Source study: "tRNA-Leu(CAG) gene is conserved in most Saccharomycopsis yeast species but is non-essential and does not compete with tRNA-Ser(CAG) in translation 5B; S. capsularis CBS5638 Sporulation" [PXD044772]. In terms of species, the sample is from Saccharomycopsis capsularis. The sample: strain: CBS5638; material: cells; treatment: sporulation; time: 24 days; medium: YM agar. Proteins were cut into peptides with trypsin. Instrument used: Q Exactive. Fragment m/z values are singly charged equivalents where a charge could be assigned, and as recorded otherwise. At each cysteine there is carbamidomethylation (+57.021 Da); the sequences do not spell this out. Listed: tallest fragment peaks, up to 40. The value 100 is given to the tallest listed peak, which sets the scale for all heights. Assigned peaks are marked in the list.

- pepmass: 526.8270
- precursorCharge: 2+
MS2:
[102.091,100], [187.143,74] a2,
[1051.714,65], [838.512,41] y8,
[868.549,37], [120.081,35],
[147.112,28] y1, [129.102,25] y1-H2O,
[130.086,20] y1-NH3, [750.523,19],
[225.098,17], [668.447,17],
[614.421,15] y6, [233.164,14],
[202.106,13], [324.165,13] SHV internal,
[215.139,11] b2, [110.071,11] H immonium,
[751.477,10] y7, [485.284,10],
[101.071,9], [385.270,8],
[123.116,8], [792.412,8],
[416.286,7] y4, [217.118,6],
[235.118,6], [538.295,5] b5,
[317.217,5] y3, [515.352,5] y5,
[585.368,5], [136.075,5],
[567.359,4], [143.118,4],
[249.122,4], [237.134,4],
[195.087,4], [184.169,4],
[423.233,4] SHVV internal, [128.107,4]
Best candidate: TISHVVVGLK 99%
Mods: none
Intensity explained: 40%
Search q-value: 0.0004
Observed mass: 1051.639 Da
Order taken from the database: T1-I2, G8-L9